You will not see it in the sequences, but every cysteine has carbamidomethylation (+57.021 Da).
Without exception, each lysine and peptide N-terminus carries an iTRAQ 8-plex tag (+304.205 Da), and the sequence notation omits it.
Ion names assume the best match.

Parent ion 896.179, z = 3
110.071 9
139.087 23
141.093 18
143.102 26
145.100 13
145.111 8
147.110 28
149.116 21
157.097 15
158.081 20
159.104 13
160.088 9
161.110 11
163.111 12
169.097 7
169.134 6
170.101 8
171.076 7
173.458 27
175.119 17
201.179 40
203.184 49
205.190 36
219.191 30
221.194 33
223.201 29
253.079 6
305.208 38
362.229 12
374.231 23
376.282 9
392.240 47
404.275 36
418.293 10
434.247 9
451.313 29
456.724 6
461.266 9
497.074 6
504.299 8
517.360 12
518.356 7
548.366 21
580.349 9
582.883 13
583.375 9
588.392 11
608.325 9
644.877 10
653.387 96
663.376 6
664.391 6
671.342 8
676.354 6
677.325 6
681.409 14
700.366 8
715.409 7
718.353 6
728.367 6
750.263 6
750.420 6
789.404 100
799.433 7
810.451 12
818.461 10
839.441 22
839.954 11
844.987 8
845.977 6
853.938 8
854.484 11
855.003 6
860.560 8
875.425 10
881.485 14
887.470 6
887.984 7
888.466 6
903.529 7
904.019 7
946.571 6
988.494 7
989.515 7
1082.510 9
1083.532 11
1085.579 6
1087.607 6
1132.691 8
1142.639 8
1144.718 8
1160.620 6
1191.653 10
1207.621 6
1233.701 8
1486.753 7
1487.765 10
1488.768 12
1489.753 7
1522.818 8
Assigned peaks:
376.282  a1
404.275  b1
451.313  y1
517.360  b2
582.883  b6++
588.392  b3
664.391  y3-NH3
681.409  y3
810.451  y4
844.987  b12-H2O++
881.485  y5
903.529  b13++
1085.579  y16++
1522.818  y12
Possible identities:
1) VLASGKPAESSAVAETEK (90%)
Formula: C96[13C]21H200N29[15N]3O38
Backbone bonds with an ion: 8 of 17
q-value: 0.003
Source protein: NADH dehydrogenase [ubiquinone] 1 alpha subcomplex subunit 7 (NDUFA7, A0A8W4F7N8)

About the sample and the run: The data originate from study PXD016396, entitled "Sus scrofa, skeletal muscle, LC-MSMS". Sample organism: Sus scrofa domesticus. Weaned piglets were fed a control diet (1.31% lysine), a lysine-deficient diet (0.83%), or a lysine-deficient diet followed by rescue with the control level, to test whether satellite cells and the mTORC1 pathway mediate lysine-driven muscle growth. Longissimus dorsi muscle from day 28 was analysed by 8-plex iTRAQ proteomics, with the three diet groups multiplexed in each run. The sample: run type: fraction series; strain: Duroc x Landrace x Large White crossbred; material: longissimus dorsi skeletal muscle; multiplexed diets: control (1.31% lysine), lysine deficiency (0.83% lysine), lysine rescue, pooled reference; fraction: 10. Protein digestion was performed with trypsin. Instrument and fragmentation method: Orbitrap Fusion, HCD.